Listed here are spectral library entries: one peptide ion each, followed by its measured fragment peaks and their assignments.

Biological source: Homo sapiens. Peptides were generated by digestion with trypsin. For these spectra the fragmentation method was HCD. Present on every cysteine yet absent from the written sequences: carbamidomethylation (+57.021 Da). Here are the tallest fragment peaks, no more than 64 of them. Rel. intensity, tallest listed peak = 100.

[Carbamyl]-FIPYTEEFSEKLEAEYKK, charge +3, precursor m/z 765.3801
120.081	45	imm F
129.102	53	y1-18
130.086	11	y1-17
136.076	15	imm Y
147.113	13	y1
163.087	100	a1
175.119	14	?
191.081	90	b1
209.104	10	?
231.098	11	internal TE
233.129	65	internal PY-28
233.165	13	?
261.123	39	internal PY
275.208	21	y2
292.165	17	internal YK
304.166	11	b2
337.162	11	?
337.198	23	?
344.161	9	internal PYT-18
360.140	8	internal TEE
362.171	18	internal PYT
365.193	18	?
408.235	11	?
436.230	21	?
438.271	18	y3
473.204	10	?
488.283	8	?
491.214	9	internal PYTE
567.315	8	y4
602.810	14	?
620.256	17	internal PYTEE
622.295	13	?
635.310	8	?
638.352	17	y5
651.810	13	?
664.663	7	?
734.371	7	?
745.386	12	?
750.888	9	y12^2+
751.380	8	?
767.327	9	internal PYTEEF
815.407	8	y13^2+
865.927	28	y14^2+
880.480	18	y7
908.441	17	?
947.455	17	y15^2+
950.453	7	?
956.557	8	?
983.412	8	?
987.491	10	?
995.987	46	y16^2+
1008.579	11	y8
1037.495	9	?
1083.529	13	?
1094.513	48	?
1165.547	46	?
1224.657	19	y10
1354.646	8	?
1371.709	19	y11
1372.733	11	?
1500.771	9	y12
1501.772	11	y12 M+1
1629.807	7	y13
1730.861	11	y14
Assignment confidence: very high

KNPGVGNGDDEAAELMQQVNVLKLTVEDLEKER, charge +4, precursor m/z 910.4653
129.102	84	?
171.132	14	?
175.118	14	y1
201.087	30	internal EA
206.430	14	?
214.118	20	internal VN
226.118	26	b2-17
240.098	21	?
257.123	21	internal QQ
260.106	14	internal MQ
313.186	25	internal VNV
356.192	14	internal QQV
424.219	22	?
432.256	26	y3
453.207	14	?
496.286	14	b5
552.276	24	?
577.758	50	b12^2+
599.278	18	?
674.379	54	y5
677.796	36	b14^2+
680.879	24	?
697.473	20	?
700.339	20	?
712.291	28	?
736.918	24	y12^2+
789.412	37	y6
829.444	22	?
841.335	22	?
843.475	44	y14^2+
893.010	58	y15^2+
912.369	29	?
918.454	55	y7
948.525	25	y16-17^2+
949.024	50	y16-17^2+ M+1
957.540	31	?
1012.558	64	y17-17^2+
1017.523	34	y8
1021.072	48	y17^2+
1083.479	20	b11
1086.587	81	y18^2+
1112.451	23	?
1118.568	100	y9
1143.132	47	y19^2+
1154.515	21	b12
1199.142	14	y20-17^2+
1207.667	34	y20^2+
1208.151	45	?
1208.538	14	b13-17
1225.540	38	b13
1231.649	90	y10
1243.181	38	y21^2+
1273.637	28	?
1279.212	20	?
1354.593	54	b14
1359.743	63	y11
1360.589	18	?
1467.672	21	b15
1472.838	49	y12
1487.803	15	?
1598.730	20	b16
1614.670	20	?
1685.952	23	y14
1904.562	14	?
Assignment confidence: very high

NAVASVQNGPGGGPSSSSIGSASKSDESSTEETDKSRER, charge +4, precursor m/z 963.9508
173.154	19	?
186.087	54	b2
285.156	77	b3
338.198	41	y5^2+
345.047	17	?
398.205	18	?
425.213	25	b5-18
443.225	17	b5
478.774	19	?
489.832	17	?
538.453	26	?
559.555	17	?
576.711	18	?
658.018	18	?
675.395	19	y5
712.834	18	y12^2+
777.353	30	y13^2+
777.857	32	y13^2+ M+1
797.273	18	?
822.404	33	?
825.839	22	?
836.906	24	?
854.739	20	?
878.389	34	y15^2+
899.530	59	?
909.838	20	?
915.422	37	y26^3+
921.653	32	?
925.230	31	?
934.433	18	y27^3+
947.430	28	?
953.441	18	y28^3+
985.949	27	y17^2+
998.794	42	?
1004.794	100	y30^3+
1021.465	27	y18^2+
1023.803	68	y31^3+
1056.140	34	?
1092.820	26	?
1093.495	44	y20^2+
1098.505	36	?
1104.510	19	y33^3+
1137.866	29	?
1146.193	19	?
1150.039	56	y21^2+
1167.199	18	?
1193.555	52	y22^2+
1205.941	18	?
1226.894	20	b38^3+
1237.073	41	y23^2+
1280.588	18	y24^2+
1295.094	28	?
1324.595	29	?
1372.633	57	y26^2+
1397.438	17	?
1401.150	43	y27^2+
1459.168	20	?
1469.327	18	?
1506.706	43	y30^2+
1514.879	19	?
1631.763	18	?
1640.482	24	?
1749.691	18	?
1884.553	19	?
Assignment confidence: very high